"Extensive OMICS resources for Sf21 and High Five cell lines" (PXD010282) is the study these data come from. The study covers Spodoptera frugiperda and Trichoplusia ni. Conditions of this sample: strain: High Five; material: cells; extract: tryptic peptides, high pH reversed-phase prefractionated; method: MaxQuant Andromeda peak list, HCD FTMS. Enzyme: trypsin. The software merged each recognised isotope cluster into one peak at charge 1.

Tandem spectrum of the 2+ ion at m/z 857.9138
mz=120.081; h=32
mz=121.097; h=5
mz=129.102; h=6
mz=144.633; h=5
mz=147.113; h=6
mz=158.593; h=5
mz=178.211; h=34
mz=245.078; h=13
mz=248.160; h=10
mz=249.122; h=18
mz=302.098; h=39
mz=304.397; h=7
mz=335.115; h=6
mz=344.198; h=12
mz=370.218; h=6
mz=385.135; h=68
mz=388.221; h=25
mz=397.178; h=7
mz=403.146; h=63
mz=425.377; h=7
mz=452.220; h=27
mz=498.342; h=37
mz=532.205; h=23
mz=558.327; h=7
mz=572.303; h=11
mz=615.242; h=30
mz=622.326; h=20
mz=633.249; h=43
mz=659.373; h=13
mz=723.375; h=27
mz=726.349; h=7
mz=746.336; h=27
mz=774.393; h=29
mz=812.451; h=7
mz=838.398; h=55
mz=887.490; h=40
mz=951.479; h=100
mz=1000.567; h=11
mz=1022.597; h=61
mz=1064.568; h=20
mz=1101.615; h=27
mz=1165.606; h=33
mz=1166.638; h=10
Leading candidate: [+27.9949]-SEGTFTIIDTGIGM[+15.9949]TK
Reliability: 0.90
Chemical formula: C73H119N17O28S | Calculated monoisotopic mass: 1713.8131 Da | Error: -0.0 ppm | Share of listed intensity explained: 73% | Bond coverage: 12 of 15 | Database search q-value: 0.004 | Protein match: Heat shock protein 83 (LOC113496266, A0A7E5VSK5) | Taxon: Trichoplusia ni | Precursor neutral mass: 1713.813 Da | Residues whose order the peaks leave open: S1-E2, G11-I12, G13-M14
Marked peaks: immonium F = 120.081; y1-H2O = 129.102; y1 = 147.113; b2 = 245.078; y2 = 248.160; internal TF = 249.122; b3 = 302.098; b4-H2O = 385.135; y4-CH4SO = 388.221; b4 = 403.146; y4 = 452.220; b5-H2O = 532.205; y6-CH4SO = 558.327; y6 = 622.326; b6-H2O = 633.249; y7-CH4SO = 659.373; y7 = 723.375; b7-H2O = 746.336; y8 = 838.398; y9-CH4SO = 887.490; y9 = 951.479; y10-CH4SO = 1000.567; y10 = 1064.568; y11-CH4SO = 1101.615; y11 = 1165.606